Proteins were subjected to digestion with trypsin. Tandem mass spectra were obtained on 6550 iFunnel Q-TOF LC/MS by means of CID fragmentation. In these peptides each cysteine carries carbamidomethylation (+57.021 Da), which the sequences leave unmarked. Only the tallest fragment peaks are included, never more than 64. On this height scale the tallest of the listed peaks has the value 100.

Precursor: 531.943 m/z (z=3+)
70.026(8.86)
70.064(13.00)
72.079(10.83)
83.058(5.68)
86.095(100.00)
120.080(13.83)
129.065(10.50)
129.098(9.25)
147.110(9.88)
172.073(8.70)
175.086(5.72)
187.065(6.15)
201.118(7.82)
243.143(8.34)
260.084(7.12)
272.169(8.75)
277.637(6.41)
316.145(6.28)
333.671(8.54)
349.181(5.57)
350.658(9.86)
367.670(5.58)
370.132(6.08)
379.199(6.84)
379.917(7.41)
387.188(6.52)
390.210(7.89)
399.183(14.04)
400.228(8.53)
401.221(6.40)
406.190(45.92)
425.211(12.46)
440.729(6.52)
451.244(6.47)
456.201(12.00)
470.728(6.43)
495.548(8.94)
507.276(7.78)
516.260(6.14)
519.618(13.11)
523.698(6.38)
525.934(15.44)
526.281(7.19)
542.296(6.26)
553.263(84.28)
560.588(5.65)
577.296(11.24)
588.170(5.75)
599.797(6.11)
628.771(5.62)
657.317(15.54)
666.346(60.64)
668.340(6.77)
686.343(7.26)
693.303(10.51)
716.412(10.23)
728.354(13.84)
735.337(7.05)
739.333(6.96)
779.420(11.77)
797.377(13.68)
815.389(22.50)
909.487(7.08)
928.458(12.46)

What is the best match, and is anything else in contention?
  NKLEGDASLLFGSDK	confident, 99%

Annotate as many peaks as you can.
L/I immonium = 86.10, F immonium = 120.08, y1 = 147.11, y3²⁺ = 175.09, b2 = 243.14, internal-GSD = 260.08, y6²⁺ = 333.67, internal-DASL = 387.19, y7²⁺ = 390.21, b8-H2O²⁺ = 399.18, y4 = 406.19, y8-NH3²⁺ = 425.21, precursor-H2O³⁺ = 525.93, b5 = 542.30, y5 = 553.26, b6 = 657.32, y6 = 666.35, b7 = 728.35, y7 = 779.42, b8-H2O = 797.38, b8 = 815.39, b9 = 928.46

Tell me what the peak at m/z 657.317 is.
Peak m/z 657.317 -> b6: the first 6 residues (NKLEGD), charge 1+.

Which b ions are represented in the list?
b2, b5, b6, b7, b8 and b9.

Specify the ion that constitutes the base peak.
m/z 86.095 = L/I immonium; the immonium ion of leucine or isoleucine.